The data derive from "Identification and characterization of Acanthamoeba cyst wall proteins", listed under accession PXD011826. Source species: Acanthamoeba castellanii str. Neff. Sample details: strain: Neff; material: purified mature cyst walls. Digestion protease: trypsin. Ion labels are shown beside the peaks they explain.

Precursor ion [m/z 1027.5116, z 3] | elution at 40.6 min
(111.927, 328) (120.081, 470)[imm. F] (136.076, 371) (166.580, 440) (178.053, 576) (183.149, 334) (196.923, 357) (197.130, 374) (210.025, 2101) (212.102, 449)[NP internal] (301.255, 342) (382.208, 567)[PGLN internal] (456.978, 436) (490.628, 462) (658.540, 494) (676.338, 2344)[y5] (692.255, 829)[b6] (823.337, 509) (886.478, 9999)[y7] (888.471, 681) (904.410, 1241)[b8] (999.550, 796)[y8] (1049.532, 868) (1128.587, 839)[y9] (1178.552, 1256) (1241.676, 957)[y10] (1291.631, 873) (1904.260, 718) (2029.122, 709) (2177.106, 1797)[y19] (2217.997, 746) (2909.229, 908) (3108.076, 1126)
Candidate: SDEM[Oxidation]NVVLPGLNPNDDIIEIPIPEQFR - probable
Molecular formula: C135H214N34O46S
Monoisotopic mass: 3079.5172 Da
Mass error: -1.4 ppm
Matched intensity: 57%
Protein: Adenylyl cyclase-associated protein (ACA1_296920, L8HMG4)
Position in protein: 443-469
Taxon: Acanthamoeba castellanii
Measured neutral mass: 3079.513 Da
Residues whose order the peaks leave open: S1-V6, V7-L8, P9-I17, P21-I22, P23-R27